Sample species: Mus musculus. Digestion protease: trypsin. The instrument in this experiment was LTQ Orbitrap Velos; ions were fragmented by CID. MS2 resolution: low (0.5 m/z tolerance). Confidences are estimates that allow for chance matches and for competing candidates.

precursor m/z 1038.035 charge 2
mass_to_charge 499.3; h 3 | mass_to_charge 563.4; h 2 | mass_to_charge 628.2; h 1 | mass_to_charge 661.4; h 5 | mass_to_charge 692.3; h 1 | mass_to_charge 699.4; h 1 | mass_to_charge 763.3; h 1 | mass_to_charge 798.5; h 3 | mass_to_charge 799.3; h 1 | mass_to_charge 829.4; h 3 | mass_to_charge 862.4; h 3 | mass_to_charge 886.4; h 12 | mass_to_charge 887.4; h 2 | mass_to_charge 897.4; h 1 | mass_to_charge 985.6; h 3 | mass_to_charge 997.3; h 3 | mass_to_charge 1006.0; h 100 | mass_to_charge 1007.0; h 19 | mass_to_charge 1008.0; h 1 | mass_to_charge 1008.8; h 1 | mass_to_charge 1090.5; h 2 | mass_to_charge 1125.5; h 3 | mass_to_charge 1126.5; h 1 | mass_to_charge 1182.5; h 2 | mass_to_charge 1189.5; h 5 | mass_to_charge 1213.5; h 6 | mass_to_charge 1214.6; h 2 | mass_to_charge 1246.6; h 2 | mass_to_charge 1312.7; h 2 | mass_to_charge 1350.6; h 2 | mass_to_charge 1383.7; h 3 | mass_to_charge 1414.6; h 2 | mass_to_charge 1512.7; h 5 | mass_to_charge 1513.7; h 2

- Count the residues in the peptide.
  The peptide is 15 residues long.

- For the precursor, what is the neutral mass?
  Result 2074.055 Da; calc: (m/z − 1.00728) × 2.

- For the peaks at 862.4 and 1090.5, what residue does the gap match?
  Here the gap is 228.1, a match for cysteine (C) with N-ethylmaleimide with its residue mass of 228.1.

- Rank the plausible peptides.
  [+229.1629]-M[+15.9949]ADEAVC[+125.0477]VGPAPTSK[+229.1629] (99%)

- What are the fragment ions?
  y4+ 661.4, y6+ 829.4, y7+ 886.4, y8+ 985.6, y9+ 1213.5, y11+ 1383.7, y12+ 1512.7, b4+ 692.3, b5+ 763.3, b6+ 862.4, b7+ 1090.5, b8+ 1189.5, b9+ 1246.6, b11+ 1414.6, y7+ 13C 887.4, y9+ 13C 1214.6, y12+ 13C 1513.7

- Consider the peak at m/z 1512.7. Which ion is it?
  m/z 1512.7 is y12+: the last 12 residues (EAVCVGPAPTSK), charge 1+.